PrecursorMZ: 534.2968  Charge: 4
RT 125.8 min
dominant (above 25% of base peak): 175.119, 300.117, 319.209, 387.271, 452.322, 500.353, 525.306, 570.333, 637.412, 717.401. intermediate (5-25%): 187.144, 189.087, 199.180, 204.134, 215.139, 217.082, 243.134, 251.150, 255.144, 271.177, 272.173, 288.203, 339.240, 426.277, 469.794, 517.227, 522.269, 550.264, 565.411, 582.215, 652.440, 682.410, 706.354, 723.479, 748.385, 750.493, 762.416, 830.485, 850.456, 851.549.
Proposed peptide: KPILISAAEEDHIFPANLR (very strong)
Calculated monoisotopic mass: 2133.1582 Da; Intensity explained: 34%; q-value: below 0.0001; Protein: Protein AIM2 (AIM2, P39721); Location: 170-188; Taxon: Saccharomyces cerevisiae
Peak identities: 175.119: y(1), 271.177: y(2)-NH3, 288.203: y(2), 339.240: b(3), 452.322: b(4), 565.411: b(5), 570.333: y(5), 652.440: b(6), 706.354: y(12)++, 717.401: y(6), 723.479: b(7), 830.485: y(7)

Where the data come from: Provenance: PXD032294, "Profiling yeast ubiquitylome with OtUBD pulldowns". Material from Saccharomyces cerevisiae was analysed. Sample conditions: material: whole cell lysate, affinity pulldown eluate; medium: YPD; time: mid-exponential phase. Proteolytic enzyme: trypsin. The mass spectrometer was Q Exactive.